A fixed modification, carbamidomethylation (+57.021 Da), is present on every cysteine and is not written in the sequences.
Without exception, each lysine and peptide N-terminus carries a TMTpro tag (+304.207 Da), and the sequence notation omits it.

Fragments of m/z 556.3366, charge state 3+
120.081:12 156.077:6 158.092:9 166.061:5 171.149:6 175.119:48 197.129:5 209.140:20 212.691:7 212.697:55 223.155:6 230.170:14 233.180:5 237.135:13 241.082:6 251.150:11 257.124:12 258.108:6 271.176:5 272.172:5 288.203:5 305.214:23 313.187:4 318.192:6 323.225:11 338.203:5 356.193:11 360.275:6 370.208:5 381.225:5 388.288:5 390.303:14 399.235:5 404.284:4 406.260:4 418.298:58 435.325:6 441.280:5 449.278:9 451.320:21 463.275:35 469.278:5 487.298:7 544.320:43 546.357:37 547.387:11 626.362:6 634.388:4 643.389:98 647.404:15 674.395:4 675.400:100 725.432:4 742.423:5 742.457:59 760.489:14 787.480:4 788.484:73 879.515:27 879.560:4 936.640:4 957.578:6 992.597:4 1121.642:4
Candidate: LQELHVVGAQLR 99%
Chemical formula: C68[13C]7H128N20[15N]2O20; Theoretical neutral mass: 1665.9851 Da; Mass error: +1.7 ppm; Share of listed intensity explained: 74%; Bond coverage: 10 of 11; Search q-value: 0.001; From protein: Leucine rich repeat and Ig domain containing 2 (Lingo2, M0R752); Location: 299-310; Measured neutral mass: 1665.988 Da
Fragment ions:
mz,ion
158.09,y1-17
175.12,y1
209.14,HV-28 internal
223.16,LH-28 internal
237.14,HV internal
251.15,LH internal
257.12,GAQ internal
258.11,QE internal
271.18,y2-17
288.20,y2
305.21,cleaved tag
313.19,AQL internal
356.19,VGAQ internal
370.21,GAQL internal
390.30,a1
399.24,y3-17
418.30,b1
463.28,b5^2
487.30,y4
544.32,y5
546.36,b2
643.39,y6
647.40,a3
675.40,b3
725.43,y7-17
742.46,y7
760.49,a4
788.48,b4
879.52,y8
992.60,y9
1121.64,y10

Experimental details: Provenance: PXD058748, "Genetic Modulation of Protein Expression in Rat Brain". organism=Rattus norvegicus. Sample details: material: whole brain. Enzymatic digestion was performed using trypsin. Peptides were fragmented with HCD and the spectra were recorded on Orbitrap Fusion.